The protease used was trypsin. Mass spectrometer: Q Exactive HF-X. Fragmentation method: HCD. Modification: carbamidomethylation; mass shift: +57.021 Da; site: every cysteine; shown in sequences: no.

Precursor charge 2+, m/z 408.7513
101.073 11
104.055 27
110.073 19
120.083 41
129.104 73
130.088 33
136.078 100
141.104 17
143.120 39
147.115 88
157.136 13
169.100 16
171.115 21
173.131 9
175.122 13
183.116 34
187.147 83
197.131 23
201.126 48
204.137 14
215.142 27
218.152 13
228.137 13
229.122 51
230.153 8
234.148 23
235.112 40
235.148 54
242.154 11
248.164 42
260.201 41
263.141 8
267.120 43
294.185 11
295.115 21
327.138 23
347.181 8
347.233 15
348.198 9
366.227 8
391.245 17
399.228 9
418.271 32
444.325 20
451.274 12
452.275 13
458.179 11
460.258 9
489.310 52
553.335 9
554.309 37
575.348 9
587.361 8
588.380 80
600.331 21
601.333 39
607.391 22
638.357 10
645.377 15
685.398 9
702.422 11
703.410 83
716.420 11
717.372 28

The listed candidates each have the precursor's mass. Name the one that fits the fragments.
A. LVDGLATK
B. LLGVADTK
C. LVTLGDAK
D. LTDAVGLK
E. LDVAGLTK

The answer is E. b and y ions matched in the spectrum: 4 for A, 3 for B, 3 for C, 4 for D and 8 for E.

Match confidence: almost certain
Interpreted peaks:
y1-H2O	129.10
y1-NH3	130.09
y1	147.12
a2	201.13
VAG internal	228.14
b2	229.12
y2-H2O	230.15
AGL internal	242.15
y2	248.16
b4	399.23
y4	418.27
y5	489.31
y6	588.38
y7-H2O	685.40
y7	703.41